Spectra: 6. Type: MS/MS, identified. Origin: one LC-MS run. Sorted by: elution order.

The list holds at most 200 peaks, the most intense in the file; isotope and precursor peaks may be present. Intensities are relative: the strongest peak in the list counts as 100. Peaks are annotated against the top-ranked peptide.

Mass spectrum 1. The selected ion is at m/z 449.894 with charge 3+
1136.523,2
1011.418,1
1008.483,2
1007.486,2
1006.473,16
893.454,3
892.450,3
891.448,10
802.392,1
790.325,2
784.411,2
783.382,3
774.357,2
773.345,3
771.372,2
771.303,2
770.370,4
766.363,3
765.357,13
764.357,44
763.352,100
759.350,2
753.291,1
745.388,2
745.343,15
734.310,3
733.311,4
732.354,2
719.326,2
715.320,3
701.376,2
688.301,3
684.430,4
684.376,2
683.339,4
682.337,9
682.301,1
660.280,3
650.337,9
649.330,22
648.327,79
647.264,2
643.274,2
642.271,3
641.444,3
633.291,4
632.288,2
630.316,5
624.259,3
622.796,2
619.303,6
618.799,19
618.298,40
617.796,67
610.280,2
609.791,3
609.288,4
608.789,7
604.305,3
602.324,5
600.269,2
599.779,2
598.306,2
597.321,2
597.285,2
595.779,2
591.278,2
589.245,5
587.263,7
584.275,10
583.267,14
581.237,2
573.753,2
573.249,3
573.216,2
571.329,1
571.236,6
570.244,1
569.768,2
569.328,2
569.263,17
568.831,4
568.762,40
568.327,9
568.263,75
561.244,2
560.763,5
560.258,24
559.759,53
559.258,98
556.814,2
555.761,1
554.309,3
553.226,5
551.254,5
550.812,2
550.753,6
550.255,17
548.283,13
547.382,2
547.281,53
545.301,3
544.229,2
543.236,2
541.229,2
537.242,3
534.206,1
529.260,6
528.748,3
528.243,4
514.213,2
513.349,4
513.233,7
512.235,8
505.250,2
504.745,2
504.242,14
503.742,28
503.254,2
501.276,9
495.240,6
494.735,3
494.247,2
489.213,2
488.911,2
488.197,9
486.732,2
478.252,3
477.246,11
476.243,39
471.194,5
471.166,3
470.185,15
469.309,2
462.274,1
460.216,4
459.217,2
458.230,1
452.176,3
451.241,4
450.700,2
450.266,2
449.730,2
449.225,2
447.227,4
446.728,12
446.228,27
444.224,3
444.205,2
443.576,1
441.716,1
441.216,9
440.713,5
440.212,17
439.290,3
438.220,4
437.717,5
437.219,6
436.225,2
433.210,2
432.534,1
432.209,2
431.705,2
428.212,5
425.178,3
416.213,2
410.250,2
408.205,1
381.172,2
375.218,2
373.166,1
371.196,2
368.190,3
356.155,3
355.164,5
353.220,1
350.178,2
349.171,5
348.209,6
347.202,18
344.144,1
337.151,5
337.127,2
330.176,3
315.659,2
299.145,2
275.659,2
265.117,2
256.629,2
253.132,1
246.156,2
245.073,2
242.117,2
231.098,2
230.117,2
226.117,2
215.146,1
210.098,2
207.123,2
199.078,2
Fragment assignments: internal-ET 231.10; internal-ED 245.07; y2 246.16; y6-H2O++ 315.66; y3-NH3 330.18; internal-VED 344.14; y3 347.20; internal-KDTA 416.21; y8-H2O++ 437.22; y8-H2O++ M+1 437.72; y8-H2O++ M+2 438.22; precursor-NH3+++ 444.22; y8++ 446.23; y8++ M+1 446.73; y8++ M+2 447.23; y4-H2O 458.23; y4-NH3 459.22; y4 476.24; y4 M+1 477.25; y4 M+2 478.25; internal-EDKD 488.20; y9-H2O++ 494.74; y9++ 503.74; y9++ M+1 504.24; y9++ M+2 504.75; y9++ M+3 505.25; y5 547.28; y5 M+1 548.28; y10-H2O++ 559.26; y10-H2O++ M+1 559.76; y10-H2O++ M+2 560.26; y10-H2O++ M+3 560.76; y10++ 568.26; y10++ M+1 568.76; y10++ M+2 569.26; y10++ M+3 569.77; y11-H2O++ 608.79; y11-H2O++ M+1 609.29; y11-H2O++ M+2 609.79; y11++ 617.80; y11++ M+1 618.30; y11++ M+2 618.80; y11++ M+3 619.30; y6-H2O 630.32; y6 648.33; y6 M+1 649.33; y6 M+2 650.34; b6-H2O 682.34; b6-H2O M+1 683.34; y7-H2O 745.34; y7 763.35; y7 M+1 764.36; y7 M+2 765.36; y7 M+3 766.36; b7-H2O 783.38; y8 891.45; y8 M+1 892.45; y8 M+2 893.45; y9 1006.47
Rank 1: LVEDKDTAETAR (0.99)
PTMs: none
Monoisotopic mass: 1346.6678 Da
Bond coverage: 10 of 11
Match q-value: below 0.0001
Neutral mass: 1346.660 Da

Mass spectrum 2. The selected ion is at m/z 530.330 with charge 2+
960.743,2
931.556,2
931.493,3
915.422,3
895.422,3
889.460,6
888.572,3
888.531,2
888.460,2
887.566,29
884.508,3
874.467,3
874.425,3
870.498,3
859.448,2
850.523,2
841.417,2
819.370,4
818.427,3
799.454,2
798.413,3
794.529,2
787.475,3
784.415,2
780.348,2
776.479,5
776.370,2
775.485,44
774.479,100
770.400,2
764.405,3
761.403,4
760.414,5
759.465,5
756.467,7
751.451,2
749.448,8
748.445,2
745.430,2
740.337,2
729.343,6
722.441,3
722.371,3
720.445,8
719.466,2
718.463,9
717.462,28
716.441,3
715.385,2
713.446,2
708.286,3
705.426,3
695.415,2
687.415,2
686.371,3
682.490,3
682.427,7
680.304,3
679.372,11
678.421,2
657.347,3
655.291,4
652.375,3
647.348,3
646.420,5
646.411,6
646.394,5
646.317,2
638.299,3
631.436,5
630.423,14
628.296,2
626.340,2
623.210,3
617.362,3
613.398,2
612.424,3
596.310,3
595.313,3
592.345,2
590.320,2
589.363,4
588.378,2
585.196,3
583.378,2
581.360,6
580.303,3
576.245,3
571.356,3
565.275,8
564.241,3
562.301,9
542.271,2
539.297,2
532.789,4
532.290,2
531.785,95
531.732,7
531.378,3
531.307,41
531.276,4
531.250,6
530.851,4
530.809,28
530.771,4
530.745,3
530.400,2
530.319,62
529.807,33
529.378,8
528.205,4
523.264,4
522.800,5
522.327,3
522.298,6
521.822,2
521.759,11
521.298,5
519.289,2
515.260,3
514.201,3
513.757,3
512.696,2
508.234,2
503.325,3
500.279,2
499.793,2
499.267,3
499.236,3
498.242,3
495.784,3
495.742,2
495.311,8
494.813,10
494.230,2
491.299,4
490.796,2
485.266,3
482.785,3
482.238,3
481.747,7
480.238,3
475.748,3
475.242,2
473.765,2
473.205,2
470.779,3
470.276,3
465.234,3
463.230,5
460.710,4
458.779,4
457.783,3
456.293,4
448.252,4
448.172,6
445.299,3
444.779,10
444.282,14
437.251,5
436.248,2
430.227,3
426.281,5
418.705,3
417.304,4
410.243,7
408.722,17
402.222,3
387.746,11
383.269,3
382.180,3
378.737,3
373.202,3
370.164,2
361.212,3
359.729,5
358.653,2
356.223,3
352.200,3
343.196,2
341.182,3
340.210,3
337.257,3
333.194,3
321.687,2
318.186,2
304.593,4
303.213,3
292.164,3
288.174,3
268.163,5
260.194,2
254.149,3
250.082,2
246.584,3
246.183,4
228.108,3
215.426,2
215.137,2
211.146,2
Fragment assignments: b3-H2O 268.16; y2 303.21; b4 343.20; y7-H2O++ 378.74; y7++ 387.75; b5 430.23; y8++ 444.28; y9++ 494.81; y9++ M+1 495.31; precursor-NH3++ 521.82; y5-H2O 612.42; y5-NH3 613.40; b7-H2O 626.34; y5 630.42; y6 717.46; y6 M+1 718.46; y6 M+2 719.47; y7-H2O 756.47; y7 774.48; y7 M+1 775.49; y8 887.57; y8 M+1 888.57
Rank 1: ATLGSTIIRK (0.99)
PTMs: none
Monoisotopic mass: 1058.6448 Da
Bond coverage: 6 of 9
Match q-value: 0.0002
Neutral mass: 1058.645 Da

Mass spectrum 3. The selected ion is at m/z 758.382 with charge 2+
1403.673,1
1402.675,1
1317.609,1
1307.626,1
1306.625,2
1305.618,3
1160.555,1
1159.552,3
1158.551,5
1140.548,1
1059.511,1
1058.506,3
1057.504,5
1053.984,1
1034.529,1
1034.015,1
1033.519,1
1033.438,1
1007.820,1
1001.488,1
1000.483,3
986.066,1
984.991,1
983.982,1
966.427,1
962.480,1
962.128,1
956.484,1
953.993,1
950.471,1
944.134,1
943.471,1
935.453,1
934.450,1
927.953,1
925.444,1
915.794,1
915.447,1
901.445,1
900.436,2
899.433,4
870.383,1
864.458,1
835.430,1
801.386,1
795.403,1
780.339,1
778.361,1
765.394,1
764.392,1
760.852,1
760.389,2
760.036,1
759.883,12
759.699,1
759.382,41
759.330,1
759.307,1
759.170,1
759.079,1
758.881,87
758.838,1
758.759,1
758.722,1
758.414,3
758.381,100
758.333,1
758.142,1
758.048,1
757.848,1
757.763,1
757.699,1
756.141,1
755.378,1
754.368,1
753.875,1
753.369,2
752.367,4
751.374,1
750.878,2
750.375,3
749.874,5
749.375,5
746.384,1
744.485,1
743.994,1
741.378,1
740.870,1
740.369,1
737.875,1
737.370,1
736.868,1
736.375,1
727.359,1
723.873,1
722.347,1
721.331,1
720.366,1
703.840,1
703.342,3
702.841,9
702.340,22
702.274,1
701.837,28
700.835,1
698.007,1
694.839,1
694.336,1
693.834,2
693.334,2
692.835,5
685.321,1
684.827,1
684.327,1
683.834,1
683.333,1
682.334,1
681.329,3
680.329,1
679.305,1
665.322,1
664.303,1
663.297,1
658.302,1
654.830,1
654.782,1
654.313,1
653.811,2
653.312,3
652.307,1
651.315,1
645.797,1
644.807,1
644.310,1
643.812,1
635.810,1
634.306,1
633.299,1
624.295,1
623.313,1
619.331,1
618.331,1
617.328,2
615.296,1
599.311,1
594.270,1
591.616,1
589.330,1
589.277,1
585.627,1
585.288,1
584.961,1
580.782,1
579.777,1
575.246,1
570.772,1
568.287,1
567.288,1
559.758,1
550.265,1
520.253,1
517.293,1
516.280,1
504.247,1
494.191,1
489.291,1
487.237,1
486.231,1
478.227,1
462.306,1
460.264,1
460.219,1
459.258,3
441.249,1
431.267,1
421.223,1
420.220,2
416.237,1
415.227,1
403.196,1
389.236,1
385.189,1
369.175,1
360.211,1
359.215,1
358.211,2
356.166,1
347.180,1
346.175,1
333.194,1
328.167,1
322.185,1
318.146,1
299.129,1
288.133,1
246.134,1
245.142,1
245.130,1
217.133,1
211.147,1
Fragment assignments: internal-PF-CO 217.13; internal-PF 245.13; internal-PF M+1 246.13; internal-PFT-H2O 328.17; internal-PFT 346.18; internal-PFT M+1 347.18; b3 358.21; b3 M+1 359.22; y4-NH3 403.20; y4 420.22; y4 M+1 421.22; a4 431.27; b4-H2O 441.25; b4 459.26; b4 M+1 460.26; internal-PFTGT 504.25; b5 516.28; y10-H2O++ 520.25; y5-NH3 550.27; y5 567.29; y5 M+1 568.29; y11-H2O++ 570.77; y11++ 579.78; a6 589.33; b6-H2O 599.31; b6 617.33; b6 M+1 618.33; b6 M+2 619.33; y12-H2O++ 644.31; y12-H2O++ M+1 644.81; internal-PFTGTF 651.32; y12++ 653.31; y12++ M+1 653.81; y12++ M+2 654.31; y6-NH3 664.30; y6 681.33; y6 M+1 682.33; y6 M+2 683.33; y13-H2O++ 692.84; y13-H2O++ M+1 693.33; y13-H2O++ M+2 693.83; y13-H2O++ M+3 694.34; y13++ 701.84; y13++ M+1 702.34; y13++ M+2 702.84; y13++ M+3 703.34; b7-H2O 746.38; precursor-H2O++ 749.38; precursor-H2O++ M+1 749.87; precursor-H2O++ M+2 750.38; precursor-H2O++ M+3 750.88; y7 752.37; y7 M+1 753.37; y7 M+2 754.37; y7 M+3 755.38; precursor++ 758.38; b7 764.39; b7 M+1 765.39; b8 835.43; y8 899.43; y8 M+1 900.44; y8 M+2 901.45; y9 1000.48; y9 M+1 1001.49; y10 1057.50; y10 M+1 1058.51; y10 M+2 1059.51; y11-H2O 1140.55; y11 1158.55; y11 M+1 1159.55; y11 M+2 1160.56; y12 1305.62; y12 M+1 1306.63; y12 M+2 1307.63; y13 1402.68; y13 M+1 1403.67
Rank 1: IPFTGTFANFSTGR (0.99)
PTMs: none
Monoisotopic mass: 1514.7518 Da
Bond coverage: 10 of 13
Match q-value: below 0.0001
Neutral mass: 1514.749 Da

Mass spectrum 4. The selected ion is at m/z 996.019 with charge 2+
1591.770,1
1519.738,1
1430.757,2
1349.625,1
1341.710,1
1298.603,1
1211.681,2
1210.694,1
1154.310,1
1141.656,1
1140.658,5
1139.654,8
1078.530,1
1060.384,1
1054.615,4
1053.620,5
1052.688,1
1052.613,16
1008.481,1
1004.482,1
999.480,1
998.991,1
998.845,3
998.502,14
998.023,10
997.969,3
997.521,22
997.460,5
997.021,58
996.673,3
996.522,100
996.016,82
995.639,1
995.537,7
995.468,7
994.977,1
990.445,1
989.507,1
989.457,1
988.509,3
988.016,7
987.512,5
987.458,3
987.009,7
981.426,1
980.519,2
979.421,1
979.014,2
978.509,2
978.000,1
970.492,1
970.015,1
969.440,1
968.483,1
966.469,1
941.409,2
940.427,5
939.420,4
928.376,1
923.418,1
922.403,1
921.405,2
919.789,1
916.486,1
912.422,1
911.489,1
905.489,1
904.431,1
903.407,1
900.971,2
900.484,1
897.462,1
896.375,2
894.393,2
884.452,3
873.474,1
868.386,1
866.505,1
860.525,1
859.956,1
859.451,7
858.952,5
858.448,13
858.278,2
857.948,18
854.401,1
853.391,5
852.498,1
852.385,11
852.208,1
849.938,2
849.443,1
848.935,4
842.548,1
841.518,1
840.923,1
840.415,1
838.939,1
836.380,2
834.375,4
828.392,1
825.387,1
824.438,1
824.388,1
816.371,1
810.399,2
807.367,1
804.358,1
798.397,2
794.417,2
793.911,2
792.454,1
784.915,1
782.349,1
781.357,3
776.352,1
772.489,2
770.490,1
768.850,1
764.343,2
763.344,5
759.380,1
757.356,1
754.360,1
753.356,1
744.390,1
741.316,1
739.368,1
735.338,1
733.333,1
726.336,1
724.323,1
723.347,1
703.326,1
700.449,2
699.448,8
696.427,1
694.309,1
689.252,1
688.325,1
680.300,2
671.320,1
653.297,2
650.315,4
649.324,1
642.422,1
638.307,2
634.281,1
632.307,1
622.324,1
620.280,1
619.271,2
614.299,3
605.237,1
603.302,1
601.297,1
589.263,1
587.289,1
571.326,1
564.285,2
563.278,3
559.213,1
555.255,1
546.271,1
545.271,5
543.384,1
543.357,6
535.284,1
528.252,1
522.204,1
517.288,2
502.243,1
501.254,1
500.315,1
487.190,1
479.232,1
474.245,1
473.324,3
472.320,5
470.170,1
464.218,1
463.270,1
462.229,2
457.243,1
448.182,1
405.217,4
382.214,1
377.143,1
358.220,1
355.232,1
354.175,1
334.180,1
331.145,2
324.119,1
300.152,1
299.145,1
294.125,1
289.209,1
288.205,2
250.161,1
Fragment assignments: y2 288.21; y2 M+1 289.21; internal-PNAA 354.18; internal-VAAL 355.23; b3 405.22; b4 462.23; y4 472.32; a5 535.28; y5 543.36; b5-H2O 545.27; b5-H2O M+1 546.27; b5 563.28; b5 M+1 564.29; b6-H2O 632.31; y6 642.42; b6 650.32; y7 699.45; y7 M+1 700.45; a7 753.36; a7 M+1 754.36; b7-H2O 763.34; b7-H2O M+1 764.34; y8 770.49; b7 781.36; y17-H2O++ 784.92; y17++ 793.91; y17++ M+1 794.42; b8-H2O 834.38; y9 841.52; y18-H2O++ 848.94; y18-H2O++ M+1 849.44; b8 852.39; b8 M+1 853.39; b8 M+2 854.40; y18++ 857.95; y18++ M+1 858.45; y18++ M+2 858.95; y18++ M+3 859.45; y19-H2O++ 905.49; b9-H2O 921.41; b9-H2O M+1 922.40; b9 939.42; precursor-H2O++ 987.01; precursor-H2O++ M+1 987.51; precursor-H2O++ M+2 988.02; precursor-H2O++ M+3 988.51; precursor++ 996.02; precursor++ M+1 996.52; precursor++ M+2 997.02; precursor++ M+3 997.52; y11 1052.61; y11 M+1 1053.62; y11 M+2 1054.62; y12 1139.65; y12 M+1 1140.66; y12 M+2 1141.66; y13 1210.69; y14 1341.71; b14 1349.63; b16 1519.74
Rank 1: YLQGTSMASPNAAGVAALIR (0.99)
PTMs: none
Monoisotopic mass: 1990.0306 Da
Bond coverage: 15 of 19
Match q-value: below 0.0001
Neutral mass: 1990.023 Da

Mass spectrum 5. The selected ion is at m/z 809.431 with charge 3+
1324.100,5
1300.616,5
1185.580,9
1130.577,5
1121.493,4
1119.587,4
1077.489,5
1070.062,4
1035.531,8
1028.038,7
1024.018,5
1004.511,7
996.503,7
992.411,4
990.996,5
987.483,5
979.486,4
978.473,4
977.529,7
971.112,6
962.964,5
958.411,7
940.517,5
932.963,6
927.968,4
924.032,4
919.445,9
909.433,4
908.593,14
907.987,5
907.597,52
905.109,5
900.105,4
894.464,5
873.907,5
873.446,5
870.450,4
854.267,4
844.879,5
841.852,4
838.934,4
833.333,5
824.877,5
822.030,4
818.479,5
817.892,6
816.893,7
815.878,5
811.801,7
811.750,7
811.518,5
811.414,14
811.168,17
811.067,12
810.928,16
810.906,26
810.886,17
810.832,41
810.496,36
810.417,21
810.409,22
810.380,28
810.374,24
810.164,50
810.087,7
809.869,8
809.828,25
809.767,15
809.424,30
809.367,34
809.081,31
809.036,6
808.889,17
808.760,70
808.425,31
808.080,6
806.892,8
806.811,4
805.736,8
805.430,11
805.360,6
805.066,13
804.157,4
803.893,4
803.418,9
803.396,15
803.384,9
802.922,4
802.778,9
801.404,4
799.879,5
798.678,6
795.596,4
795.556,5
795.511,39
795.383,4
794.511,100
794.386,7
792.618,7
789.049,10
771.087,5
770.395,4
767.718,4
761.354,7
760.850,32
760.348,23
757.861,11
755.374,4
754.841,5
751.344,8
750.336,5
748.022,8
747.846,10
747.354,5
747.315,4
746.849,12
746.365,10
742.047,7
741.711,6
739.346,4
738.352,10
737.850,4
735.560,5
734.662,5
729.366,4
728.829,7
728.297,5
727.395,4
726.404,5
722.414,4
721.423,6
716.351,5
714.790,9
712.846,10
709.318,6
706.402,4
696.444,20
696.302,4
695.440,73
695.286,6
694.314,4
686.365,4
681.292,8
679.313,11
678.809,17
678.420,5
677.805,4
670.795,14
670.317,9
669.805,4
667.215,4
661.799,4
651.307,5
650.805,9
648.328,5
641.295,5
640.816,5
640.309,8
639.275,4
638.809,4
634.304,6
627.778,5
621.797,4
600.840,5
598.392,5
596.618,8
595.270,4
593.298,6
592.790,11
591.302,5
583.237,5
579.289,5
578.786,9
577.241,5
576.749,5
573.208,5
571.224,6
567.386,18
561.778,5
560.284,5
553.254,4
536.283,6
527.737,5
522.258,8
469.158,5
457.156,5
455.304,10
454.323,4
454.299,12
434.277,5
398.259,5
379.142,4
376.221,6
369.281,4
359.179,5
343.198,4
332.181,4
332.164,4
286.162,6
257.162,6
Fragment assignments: internal-YIV 376.22; y4 454.30; b9-NH3++ 527.74; y5 567.39; b10++ 592.79; b11-H2O++ 641.30; b12-H2O++ 669.81; b12-NH3++ 670.32; y6-NH3 678.42; b12++ 678.81; b12++ M+1 679.31; y6 695.44; y6 M+1 696.44; y13-H2O++ 726.40; b6 727.40; b13-H2O++ 751.34; b13++ 760.35; b13++ M+1 760.85; b13++ M+2 761.35; y7 794.51; y7 M+1 795.51; precursor-H2O+++ 803.42; precursor+++ 809.42; b14++ 816.89; y8 907.60; y8 M+1 908.59; b17-NH3++ 978.47; b18++ 1035.53
Rank 1: IKELNEDDNLDGYIVQLPLPK (0.90)
PTMs: none
Monoisotopic mass: 2425.2741 Da
Bond coverage: 9 of 20
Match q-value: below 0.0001
Protein match: Bifunctional protein FolD (folD, A0ABY0M461)
Location: 81-101
Neutral mass: 2425.271 Da

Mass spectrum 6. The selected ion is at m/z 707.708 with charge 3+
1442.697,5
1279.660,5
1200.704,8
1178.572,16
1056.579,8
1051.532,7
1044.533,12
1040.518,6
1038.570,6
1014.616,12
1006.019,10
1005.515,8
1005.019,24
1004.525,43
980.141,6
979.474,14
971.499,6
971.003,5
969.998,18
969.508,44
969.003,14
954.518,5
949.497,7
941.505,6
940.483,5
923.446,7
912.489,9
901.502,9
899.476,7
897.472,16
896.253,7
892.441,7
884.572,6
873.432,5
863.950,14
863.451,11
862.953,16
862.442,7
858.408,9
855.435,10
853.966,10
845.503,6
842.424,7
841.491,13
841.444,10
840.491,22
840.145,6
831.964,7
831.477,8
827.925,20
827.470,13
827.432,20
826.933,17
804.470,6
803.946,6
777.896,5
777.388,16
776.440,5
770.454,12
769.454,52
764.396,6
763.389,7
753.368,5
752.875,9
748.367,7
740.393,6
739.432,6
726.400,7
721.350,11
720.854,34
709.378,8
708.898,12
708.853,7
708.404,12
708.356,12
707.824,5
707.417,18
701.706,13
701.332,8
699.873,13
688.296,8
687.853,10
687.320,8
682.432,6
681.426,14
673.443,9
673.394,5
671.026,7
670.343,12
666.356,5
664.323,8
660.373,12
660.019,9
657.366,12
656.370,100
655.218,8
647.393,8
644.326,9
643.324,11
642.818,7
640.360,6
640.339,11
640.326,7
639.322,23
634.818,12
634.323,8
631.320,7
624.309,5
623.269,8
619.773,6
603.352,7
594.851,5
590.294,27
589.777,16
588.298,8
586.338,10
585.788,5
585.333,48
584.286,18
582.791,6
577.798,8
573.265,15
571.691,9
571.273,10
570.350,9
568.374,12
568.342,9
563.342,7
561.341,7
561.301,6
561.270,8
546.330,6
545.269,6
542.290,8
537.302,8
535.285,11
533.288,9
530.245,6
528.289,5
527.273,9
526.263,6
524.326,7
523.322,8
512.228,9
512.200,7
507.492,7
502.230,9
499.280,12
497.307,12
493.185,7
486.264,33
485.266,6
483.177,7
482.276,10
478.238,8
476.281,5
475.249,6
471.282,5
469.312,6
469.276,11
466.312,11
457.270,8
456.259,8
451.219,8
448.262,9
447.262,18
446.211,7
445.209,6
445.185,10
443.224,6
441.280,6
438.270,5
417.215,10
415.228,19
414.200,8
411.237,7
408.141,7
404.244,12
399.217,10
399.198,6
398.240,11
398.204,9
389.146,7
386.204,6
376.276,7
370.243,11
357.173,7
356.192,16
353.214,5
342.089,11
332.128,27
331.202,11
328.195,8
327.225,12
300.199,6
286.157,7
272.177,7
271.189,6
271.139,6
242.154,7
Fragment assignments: b3 242.15; a5 370.24; b5 398.24; y3 404.24; a6 441.28; b6 469.28; y4 535.29; y10++ 561.27; b7 568.34; y11++ 589.78; y12++ 639.32; y5 664.32; b8 681.43; b8 M+1 682.43; precursor-H2O+++ 701.71; y13++ 720.85; y13++ M+1 721.35; y6 763.39; y6 M+1 764.40; y14++ 777.39; y14++ M+1 777.90; y15++ 826.93; y15++ M+1 827.43; y16++ 862.44; y7 892.44; y18++ 940.48; y19++ 969.00; y8 979.47; y20++ 1004.53; y20++ M+1 1005.02; y20++ M+2 1005.52; y20++ M+3 1006.02; y11 1178.57
Rank 1: LAGGVAVLYVGAASEVEMKEK (0.99)
PTMs: none
Monoisotopic mass: 2120.1187 Da
Bond coverage: 16 of 20
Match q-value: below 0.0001
Neutral mass: 2120.102 Da

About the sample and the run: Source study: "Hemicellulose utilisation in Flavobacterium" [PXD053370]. Organism(s): Flavobacterium sp. F52. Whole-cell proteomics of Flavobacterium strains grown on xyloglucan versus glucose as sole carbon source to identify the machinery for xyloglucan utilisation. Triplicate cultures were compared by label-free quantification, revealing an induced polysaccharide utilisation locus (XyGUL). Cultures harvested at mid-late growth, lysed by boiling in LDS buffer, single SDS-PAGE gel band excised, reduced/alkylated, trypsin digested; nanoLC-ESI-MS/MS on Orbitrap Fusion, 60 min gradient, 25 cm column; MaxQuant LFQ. Digestion of the proteins employed trypsin. Measurements were performed with Orbitrap Fusion as the instrument.